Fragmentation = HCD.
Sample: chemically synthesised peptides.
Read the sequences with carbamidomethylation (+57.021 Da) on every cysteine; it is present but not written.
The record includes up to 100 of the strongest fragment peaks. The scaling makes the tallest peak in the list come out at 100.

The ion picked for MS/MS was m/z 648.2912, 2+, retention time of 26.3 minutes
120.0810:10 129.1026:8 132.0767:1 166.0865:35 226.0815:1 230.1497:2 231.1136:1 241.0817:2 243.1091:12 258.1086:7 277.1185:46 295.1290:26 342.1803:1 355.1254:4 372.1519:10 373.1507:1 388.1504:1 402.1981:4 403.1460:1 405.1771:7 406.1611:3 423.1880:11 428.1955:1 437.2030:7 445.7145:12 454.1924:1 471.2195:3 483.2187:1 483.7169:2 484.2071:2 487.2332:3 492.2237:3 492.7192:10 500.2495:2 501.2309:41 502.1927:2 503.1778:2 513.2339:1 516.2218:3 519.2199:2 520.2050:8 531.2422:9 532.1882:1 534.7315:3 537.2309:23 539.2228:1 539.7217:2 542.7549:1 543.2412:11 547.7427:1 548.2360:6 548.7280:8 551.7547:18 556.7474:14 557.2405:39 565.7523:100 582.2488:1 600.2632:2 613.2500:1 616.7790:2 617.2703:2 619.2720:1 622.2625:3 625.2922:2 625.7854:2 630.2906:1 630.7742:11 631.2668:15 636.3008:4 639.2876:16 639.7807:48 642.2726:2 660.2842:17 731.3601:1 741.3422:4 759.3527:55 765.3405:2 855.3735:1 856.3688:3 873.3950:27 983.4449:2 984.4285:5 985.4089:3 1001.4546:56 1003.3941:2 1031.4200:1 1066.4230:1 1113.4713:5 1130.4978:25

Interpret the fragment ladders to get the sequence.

A precursor at m/z 648.2912 with charge 2+ means a neutral mass of 1294.568 Da.

y fragments, read from the C-terminus, starting with one water and one proton (19.018):
y1 166.0865: +147.0687 = F
y2 295.1290: +129.0425 = E
y3 423.1880: +128.0590 = Q
y4 537.2309: +114.0429 = N
y5 636.3008: +99.0699 = V
y6 765.3405: +129.0397 = E
Beyond the last y ion, up to the whole peptide (MH+): 530.23 = unidentified residues

Take a proton (1.007) as the start and read the b series from the N-terminus:
b2 230.1497: +229.1424 = tentatively K + T, order unknown
b4 402.1981: +172.0484 = tentatively D + G, order unknown
b5 531.2422: +129.0441 = E
b6 660.2842: +129.0420 = E
b7 759.3527: +99.0685 = V
b8 873.3950: +114.0423 = N
b9 1001.4546: +128.0596 = Q
b10 1130.4978: +129.0432 = E
How far from the last b ion to MH+ minus water? 147.07 = F

The steps fix [229.1424][172.0484]EEVNQEF, where a mass stands for residues that they leave open.

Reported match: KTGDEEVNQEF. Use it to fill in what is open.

KT weighs 229.143, for the gap of 229.1424.
GD weighs 172.048, for the gap of 172.0484.
Its calculated mass is 1294.568 Da, and the precursor gives 1294.568.

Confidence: 0.99
Peak annotations:
| m/z | ion |
|---|---|
| 565.75 | b10^2+ |
| 1001.45 | b9 |
| 759.35 | b7 |
| 639.78 | prec-NH3^2+ |
| 277.12 | y2-H2O |
| 501.23 | b9^2+ |
| 557.24 | b10-NH3^2+ |
| 166.09 | y1 |
| 873.40 | b8 |
| 295.13 | y2 |
| 1130.50 | b10 |
| 537.23 | y4 |
| 660.28 | b6 |
| 639.29 | prec-H2O^2+ |
| 556.75 | b10-H2O^2+ |
| 243.11 | int(NQ) |
| 423.19 | y3 |
| 120.08 | imm F |
| 372.15 | int(NQE) |
| 492.72 | b9-NH3^2+ |
| 531.24 | b5 |
| 520.21 | y4-NH3 |
| 258.11 | int(QE) |
| 405.18 | y3-H2O |
| 437.20 | b8^2+ |
| 1113.47 | b10-NH3 |
| 984.43 | b9-NH3 |
| 402.20 | b4 |
| 636.30 | y5 |
| 741.34 | b7-H2O |
| 492.22 | b9-H2O^2+ |
| 406.16 | y3-NH3 |
| 856.37 | b8-NH3 |
| 471.22 | int(EVNQ) |
| 983.44 | b9-H2O |
| 765.34 | y6 |
| 230.15 | b2 |
| 519.22 | y4-H2O |
| 642.27 | b6-H2O |
| 619.27 | y5-NH3 |
| 731.36 | a7 |
| 513.23 | b5-H2O |
| 342.18 | int(VNQ) |
| 403.15 | int(TGDE) |
| 428.20 | b8-H2O^2+ |